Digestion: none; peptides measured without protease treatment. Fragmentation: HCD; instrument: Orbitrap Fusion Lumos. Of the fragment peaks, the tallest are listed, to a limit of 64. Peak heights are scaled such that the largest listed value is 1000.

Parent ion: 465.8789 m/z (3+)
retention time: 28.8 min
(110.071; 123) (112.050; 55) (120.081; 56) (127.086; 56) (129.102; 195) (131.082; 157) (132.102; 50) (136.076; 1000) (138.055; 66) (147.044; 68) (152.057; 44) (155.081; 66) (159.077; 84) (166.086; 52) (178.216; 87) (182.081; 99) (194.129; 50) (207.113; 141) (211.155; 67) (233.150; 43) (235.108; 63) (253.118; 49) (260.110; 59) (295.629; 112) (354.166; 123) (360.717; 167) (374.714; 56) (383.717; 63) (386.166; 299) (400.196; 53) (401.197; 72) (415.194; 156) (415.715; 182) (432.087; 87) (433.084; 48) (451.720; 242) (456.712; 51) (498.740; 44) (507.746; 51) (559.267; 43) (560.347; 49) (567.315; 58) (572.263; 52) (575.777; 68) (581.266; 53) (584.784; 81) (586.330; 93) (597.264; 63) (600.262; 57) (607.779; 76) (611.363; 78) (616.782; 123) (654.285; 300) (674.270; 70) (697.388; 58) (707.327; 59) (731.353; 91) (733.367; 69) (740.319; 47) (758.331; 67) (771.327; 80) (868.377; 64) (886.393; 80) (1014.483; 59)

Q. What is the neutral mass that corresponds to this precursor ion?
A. 1394.615 Da, where the mass equals 3 times (m/z − 1.00728).

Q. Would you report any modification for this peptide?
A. Yes. To report: oxidation on M3.

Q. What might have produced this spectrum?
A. YAM(ox)KGAGTDDHTL
Estimated confidence: almost certain, 99%

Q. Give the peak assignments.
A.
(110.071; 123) [immonium H] (112.050; 55) [none] (120.081; 56) [none] (127.086; 56) [none] (129.102; 195) [none] (131.082; 157) [none] (132.102; 50) [y1] (136.076; 1000) [immonium Y] (138.055; 66) [none] (147.044; 68) [none] (152.057; 44) [none] (155.081; 66) [none] (159.077; 84) [none] (166.086; 52) [none] (178.216; 87) [none] (182.081; 99) [none] (194.129; 50) [none] (207.113; 141) [a2] (211.155; 67) [none] (233.150; 43) [y2] (235.108; 63) [b2] (253.118; 49) [none] (260.110; 59) [none] (295.629; 112) [none] (354.166; 123) [none] (360.717; 167) [none] (374.714; 56) [none] (383.717; 63) [none] (386.166; 299) [none] (400.196; 53) [none] (401.197; 72) [none] (415.194; 156) [none] (415.715; 182) [none] (432.087; 87) [none] (433.084; 48) [none] (451.720; 242) [none] (456.712; 51) [none] (498.740; 44) [y10-18^2+] (507.746; 51) [y10^2+] (559.267; 43) [none] (560.347; 49) [none] (567.315; 58) [none] (572.263; 52) [y11-18^2+] (575.777; 68) [none] (581.266; 53) [y11^2+] (584.784; 81) [y12-64^2+] (586.330; 93) [none] (597.264; 63) [none] (600.262; 57) [y5] (607.779; 76) [y12-18^2+] (611.363; 78) [none] (616.782; 123) [y12^2+] (654.285; 300) [none] (674.270; 70) [none] (697.388; 58) [none] (707.327; 59) [none] (731.353; 91) [none] (733.367; 69) [none] (740.319; 47) [y7-18] (758.331; 67) [y7] (771.327; 80) [none] (868.377; 64) [y9-18] (886.393; 80) [y9] (1014.483; 59) [y10]